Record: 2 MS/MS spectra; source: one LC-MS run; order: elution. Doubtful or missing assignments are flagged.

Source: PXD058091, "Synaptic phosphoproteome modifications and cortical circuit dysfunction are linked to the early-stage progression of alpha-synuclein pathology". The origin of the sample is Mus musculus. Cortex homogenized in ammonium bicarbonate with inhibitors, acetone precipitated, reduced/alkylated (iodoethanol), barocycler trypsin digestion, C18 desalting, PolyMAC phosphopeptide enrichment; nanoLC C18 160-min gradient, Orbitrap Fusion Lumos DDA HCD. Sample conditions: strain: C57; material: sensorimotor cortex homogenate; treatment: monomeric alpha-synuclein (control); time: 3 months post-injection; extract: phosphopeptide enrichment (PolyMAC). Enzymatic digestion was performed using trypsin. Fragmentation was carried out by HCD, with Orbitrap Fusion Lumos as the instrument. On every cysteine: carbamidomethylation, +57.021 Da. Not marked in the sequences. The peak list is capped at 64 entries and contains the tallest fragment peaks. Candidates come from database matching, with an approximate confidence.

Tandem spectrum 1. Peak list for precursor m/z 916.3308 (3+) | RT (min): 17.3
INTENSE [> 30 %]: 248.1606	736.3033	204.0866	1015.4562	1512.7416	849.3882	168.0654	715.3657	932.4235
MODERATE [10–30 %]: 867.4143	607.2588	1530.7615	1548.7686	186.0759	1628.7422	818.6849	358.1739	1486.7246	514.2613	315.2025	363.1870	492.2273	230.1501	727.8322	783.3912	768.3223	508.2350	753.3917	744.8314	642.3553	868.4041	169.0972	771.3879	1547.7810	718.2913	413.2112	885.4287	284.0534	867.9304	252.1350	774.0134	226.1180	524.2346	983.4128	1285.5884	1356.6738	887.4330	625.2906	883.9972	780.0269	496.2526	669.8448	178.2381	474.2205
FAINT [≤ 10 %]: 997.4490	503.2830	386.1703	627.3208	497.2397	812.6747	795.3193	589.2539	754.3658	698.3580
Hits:
1. KNDGVKES(+79.97)SES(+79.97)T(+79.97)NTT(+79.97)IEDEDTK - long shot
2. KNDGVKESS(+79.97)ES(+79.97)T(+79.97)NTT(+79.97)IEDEDTK - long shot
3. KNDGVKES(+79.97)S(+79.97)ES(+79.97)T(+79.97)NTTIEDEDTK - long shot
4. KNDGVKES(+79.97)SES(+79.97)T(+79.97)NT(+79.97)TIEDEDTK - long shot
Localization is not certain.
Measured neutral mass: 2745.971 Da
Fragment ions, assuming the first: 226.12 [b2-NH3] | 230.15 [y2-H2O] | 248.16 [y2] | 358.17 [b3] | 363.19 [y3] | 474.22 [y4-H2O] | 492.23 [y4] | 496.25 [b5-H2O] | 497.24 [b5-NH3] | 514.26 [b5] | 589.25 [y5-H2O] | 607.26 [y5] | 642.36 [b6] | 718.29 [y6-H2O] | 736.30 [y6] | 753.39 [b7-H2O] | 754.37 [b7-NH3] | 771.39 [b7] | 849.39 [y7] | 932.42 [y8-H3PO4]

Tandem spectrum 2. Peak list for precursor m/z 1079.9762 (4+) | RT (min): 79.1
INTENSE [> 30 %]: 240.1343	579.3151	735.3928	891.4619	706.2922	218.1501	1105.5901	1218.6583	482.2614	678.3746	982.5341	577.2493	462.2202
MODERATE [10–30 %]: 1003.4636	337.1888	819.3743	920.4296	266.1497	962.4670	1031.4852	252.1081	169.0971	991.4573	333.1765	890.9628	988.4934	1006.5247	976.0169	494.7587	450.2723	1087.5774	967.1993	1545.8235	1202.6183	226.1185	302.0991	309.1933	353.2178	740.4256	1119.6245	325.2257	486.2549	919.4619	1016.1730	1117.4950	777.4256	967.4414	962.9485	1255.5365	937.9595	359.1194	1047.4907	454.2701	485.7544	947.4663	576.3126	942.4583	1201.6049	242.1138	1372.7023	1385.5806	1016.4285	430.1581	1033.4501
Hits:
1. GS(+79.97)LPPAALEPQTTVIHNPVDGIKESS(+79.97)DSTNT(+79.97)TIEDEDAK - long shot
2. GS(+79.97)LPPAALEPQTTVIHNPVDGIKES(+79.97)SDSTNT(+79.97)TIEDEDAK - long shot
3. GS(+79.97)LPPAALEPQTTVIHNPVDGIKESSDS(+79.97)TNT(+79.97)TIEDEDAK - long shot
4. GS(+79.97)LPPAALEPQTT(+79.97)VIHNPVDGIKESSDSTNT(+79.97)TIEDEDAK - long shot
Localization is not certain.
Measured neutral mass: 4315.876 Da
Fragment ions, assuming the first: 218.15 [y2] | 240.13 [b3-H3PO4] | 266.15 [internal PPA] | 333.18 [y3] | 337.19 [b4-H3PO4] | 353.22 [internal PAAL] | 450.27 [internal PPAAL] | 462.22 [y4] | 482.26 [internal PAALE] | 576.31 [b7-H3PO4] | 577.25 [y5] | 579.32 [internal PPAALE] | 706.29 [y6] | 819.37 [y7] | 920.43 [y8] | 1003.46 [y9-H3PO4] | 1117.50 [y10-H3PO4]